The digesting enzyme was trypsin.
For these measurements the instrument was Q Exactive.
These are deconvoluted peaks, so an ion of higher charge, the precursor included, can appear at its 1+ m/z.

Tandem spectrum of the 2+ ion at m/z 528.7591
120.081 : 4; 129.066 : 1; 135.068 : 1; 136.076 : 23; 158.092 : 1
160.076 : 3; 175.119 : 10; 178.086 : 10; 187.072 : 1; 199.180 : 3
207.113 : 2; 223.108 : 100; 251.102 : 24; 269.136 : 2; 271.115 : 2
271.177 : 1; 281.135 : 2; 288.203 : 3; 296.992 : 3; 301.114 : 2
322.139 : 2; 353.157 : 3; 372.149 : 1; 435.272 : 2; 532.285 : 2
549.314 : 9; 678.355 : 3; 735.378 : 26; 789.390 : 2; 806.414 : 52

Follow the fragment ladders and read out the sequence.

From precursor m/z 528.7591 and charge 2+, the neutral mass comes to 1055.504 Da.

We read the y series from the C-terminus, starting from water plus a proton (19.018):
y1 175.119: +156.101 = R
y2 288.203: +113.084 = L/I
y3 435.272: +147.069 = F
y4 549.314: +114.042 = N
y5 678.355: +129.041 = E
y6 735.378: +57.023 = G
y7 806.414: +71.036 = A
How far from the last y ion to MH+? 250.10 = a gap that could be S + Y

b series | from N-terminus | start H+ (1.007):
b2 251.102: +250.095 = a gap that could be S + Y
b3 322.139: +71.037 = A

Reading, N- to C-terminus: {250.095}AGENFLR (unresolved stretches are given as masses). Mass does not tell L from I, so L stands for either.

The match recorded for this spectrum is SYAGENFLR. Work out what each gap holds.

250.095 Da is SY, whose residues add up to 250.095.
Its calculated mass is 1055.504 Da, and the precursor gives 1055.504.

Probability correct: 0.99
Peak annotations:
| m/z | ion |
|---|---|
| 120.081 | imm. F |
| 129.066 | int(AG) |
| 136.076 | imm. Y |
| 158.092 | y1-NH3 |
| 175.119 | y1 |
| 187.072 | int(GE) |
| 223.108 | a2 |
| 251.102 | b2 |
| 271.177 | y2-NH3 |
| 288.203 | y2 |
| 301.114 | int(GEN) |
| 322.139 | b3 |
| 372.149 | int(AGEN) |
| 435.272 | y3 |
| 532.285 | y4-NH3 |
| 549.314 | y4 |
| 678.355 | y5 |
| 735.378 | y6 |
| 789.390 | y7-NH3 |
| 806.414 | y7 |